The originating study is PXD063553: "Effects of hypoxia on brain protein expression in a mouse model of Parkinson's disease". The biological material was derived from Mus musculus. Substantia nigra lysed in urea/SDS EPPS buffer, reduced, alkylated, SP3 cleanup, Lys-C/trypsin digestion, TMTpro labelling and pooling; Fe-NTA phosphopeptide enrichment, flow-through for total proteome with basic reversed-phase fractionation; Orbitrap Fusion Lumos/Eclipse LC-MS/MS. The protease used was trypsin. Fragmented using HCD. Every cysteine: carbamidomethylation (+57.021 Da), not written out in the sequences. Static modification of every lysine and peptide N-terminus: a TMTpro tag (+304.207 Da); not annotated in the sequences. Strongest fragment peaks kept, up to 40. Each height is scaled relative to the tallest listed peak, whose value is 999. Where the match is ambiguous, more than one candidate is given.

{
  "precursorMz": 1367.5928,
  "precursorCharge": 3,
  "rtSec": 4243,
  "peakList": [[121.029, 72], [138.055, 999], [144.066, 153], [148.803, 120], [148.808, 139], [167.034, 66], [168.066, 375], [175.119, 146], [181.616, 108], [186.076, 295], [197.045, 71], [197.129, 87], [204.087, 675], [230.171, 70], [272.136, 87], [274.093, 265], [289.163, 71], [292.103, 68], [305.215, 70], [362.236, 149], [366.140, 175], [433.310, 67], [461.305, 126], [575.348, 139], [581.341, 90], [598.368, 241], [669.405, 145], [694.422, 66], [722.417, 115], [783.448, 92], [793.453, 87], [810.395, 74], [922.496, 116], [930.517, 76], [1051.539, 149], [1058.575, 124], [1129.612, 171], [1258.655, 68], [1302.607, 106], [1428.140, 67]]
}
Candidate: GVNFAEEPMRS[+79.9663]DS[+79.9663]ENGEEEEAAEAGAFNAPVINR
ID confidence: 0.99
Calculated mass: 4099.7469 Da
Precursor error: +2.4 ppm
Backbone bonds with an ion: 16 of 33
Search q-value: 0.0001
Protein match: cAMP-dependent protein kinase type II-beta regulatory subunit (Prkar2b, P31324)
Protein positions: 73-106
Organism: Mus musculus
Residues whose order the peaks leave open: P8-A22, G25-A26, P30-I32
Fragment assignments:
175.119  y1
272.136  y2-NH3
289.163  y2
305.215  tag ion
362.236  b1
433.310  a2
461.305  b2
575.348  b3
581.341  y5-NH3
598.368  y5
669.405  y6
694.422  a4
722.417  b4
783.448  y7
793.453  b5
810.395  b12-H3PO4++
922.496  b6
930.517  y8
1051.539  b7
1058.575  y10
1129.612  y11
1258.655  y12